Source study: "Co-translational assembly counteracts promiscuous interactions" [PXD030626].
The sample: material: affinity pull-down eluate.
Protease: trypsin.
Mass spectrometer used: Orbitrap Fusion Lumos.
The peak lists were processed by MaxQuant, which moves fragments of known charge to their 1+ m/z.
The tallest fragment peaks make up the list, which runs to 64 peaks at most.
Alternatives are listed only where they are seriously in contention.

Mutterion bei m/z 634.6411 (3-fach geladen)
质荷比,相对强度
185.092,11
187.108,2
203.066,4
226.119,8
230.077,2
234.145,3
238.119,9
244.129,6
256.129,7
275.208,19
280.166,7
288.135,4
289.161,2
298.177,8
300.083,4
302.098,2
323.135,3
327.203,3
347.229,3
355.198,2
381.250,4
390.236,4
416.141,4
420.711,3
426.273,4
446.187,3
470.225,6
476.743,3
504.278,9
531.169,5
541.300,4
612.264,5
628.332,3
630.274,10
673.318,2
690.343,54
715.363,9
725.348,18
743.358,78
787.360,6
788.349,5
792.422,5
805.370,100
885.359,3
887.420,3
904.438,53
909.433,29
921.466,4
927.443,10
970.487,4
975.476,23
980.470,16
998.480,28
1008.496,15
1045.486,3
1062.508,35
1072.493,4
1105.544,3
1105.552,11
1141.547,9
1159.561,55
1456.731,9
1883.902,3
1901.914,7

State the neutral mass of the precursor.
1900.901 Da [(m/z − 1.00728) × 3].

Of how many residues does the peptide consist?
Peptide length = 18 residues.

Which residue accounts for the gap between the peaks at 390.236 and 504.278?
gap=114.042; residue=asparagine (N); residue mass=114.043

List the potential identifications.
DSDKPSLPSAVDGENDKK 0.99

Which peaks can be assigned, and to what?
y7 (805.370) | b7 (743.358) | y11 (1159.561) | y6 (690.343) | y8 (904.438) | y10 (1062.508) | b9-H2O (909.433) | b10 (998.480) | y9 (975.476) | y2 (275.208) | b7-H2O (725.348) | b10-H2O (980.470) | internal-PS (185.092) | b9 (927.443) | b6 (630.274) | a7 (715.363) | y14 (1456.731) | internal-PSA-H2O (238.119) | y4 (504.278) | y11-H2O (1141.547) | internal-PSL (298.177) | p (1901.914) | internal-PSA (256.129) | internal-PSL-H2O (280.166) | y4-NH3 2+ (244.129) | y7-H2O (787.360) | internal-PSAVD (470.225) | y7-NH3 (788.349) | b6-H2O (612.264) | internal-KPSL (426.273) | b2 (203.066) | internal-DGEN (416.141) | y3 (390.236) | a10 (970.487) | b3-H2O (300.083) | y10-NH3 (1045.486) | b4 (446.187) | b8 2+ (420.711) | y8-NH3 (887.420) | internal-ND (230.077) | y6-NH3 (673.318) | internal-PSAV (355.198) | internal-DGE (302.098) | y3-NH3 2+ (187.108)

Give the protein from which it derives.
Nucleoporin NUP2 (NUP2, P32499), residues 450 to 467.